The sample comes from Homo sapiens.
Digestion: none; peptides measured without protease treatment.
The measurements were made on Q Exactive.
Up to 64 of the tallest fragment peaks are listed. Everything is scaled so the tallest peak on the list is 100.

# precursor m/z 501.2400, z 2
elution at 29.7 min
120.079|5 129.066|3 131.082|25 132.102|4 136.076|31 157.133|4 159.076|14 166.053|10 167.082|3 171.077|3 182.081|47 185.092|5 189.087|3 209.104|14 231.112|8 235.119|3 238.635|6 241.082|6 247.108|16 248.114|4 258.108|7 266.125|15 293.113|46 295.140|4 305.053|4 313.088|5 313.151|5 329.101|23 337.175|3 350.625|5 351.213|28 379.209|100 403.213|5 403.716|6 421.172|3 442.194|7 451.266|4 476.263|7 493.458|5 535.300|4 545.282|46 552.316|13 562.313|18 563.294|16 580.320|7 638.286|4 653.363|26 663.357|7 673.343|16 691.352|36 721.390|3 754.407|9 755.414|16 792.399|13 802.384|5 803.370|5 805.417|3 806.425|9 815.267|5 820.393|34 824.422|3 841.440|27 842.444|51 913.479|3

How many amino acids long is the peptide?
9 residues long.

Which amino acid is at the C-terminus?
It is tyrosine (Y).

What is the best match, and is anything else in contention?
HAGLPSQEY, near certain

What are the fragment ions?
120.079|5[?] 129.066|3[internal-AG] 131.082|25[?] 132.102|4[?] 136.076|31[imm Y] 157.133|4[?] 159.076|14[?] 166.053|10[?] 167.082|3[internal-PS-H2O] 171.077|3[?] 182.081|47[y1] 185.092|5[internal-PS] 189.087|3[?] 209.104|14[b2] 231.112|8[?] 235.119|3[?] 238.635|6[b5^2] 241.082|6[?] 247.108|16[?] 248.114|4[b3-H2O] 258.108|7[internal-QE] 266.125|15[b3] 293.113|46[y2-H2O] 295.140|4[internal-PSQ-H2O] 305.053|4[?] 313.088|5[?] 313.151|5[internal-PSQ] 329.101|23[?] 337.175|3[b7-H2O^2] 350.625|5[?] 351.213|28[a4] 379.209|100[b4] 403.213|5[?] 403.716|6[?] 421.172|3[y3-H2O] 442.194|7[internal-PSQE] 451.266|4[?] 476.263|7[b5] 493.458|5[?] 535.300|4[a6] 545.282|46[b6-H2O] 552.316|13[?] 562.313|18[?] 563.294|16[b6] 580.320|7[?] 638.286|4[?] 653.363|26[?] 663.357|7[a7] 673.343|16[b7-H2O] 691.352|36[b7] 721.390|3[?] 754.407|9[?] 755.414|16[?] 792.399|13[a8] 802.384|5[b8-H2O] 803.370|5[b8-NH3] 805.417|3[?] 806.425|9[?] 815.267|5[?] 820.393|34[b8] 824.422|3[?] 841.440|27[?] 842.444|51[?] 913.479|3[?]
Further peaks fit a co-eluting peptide: SASTTTLRY (2+), giving b2 159.076, y3 451.266, y4 552.316, y5 653.363, y6 754.407, y7 841.440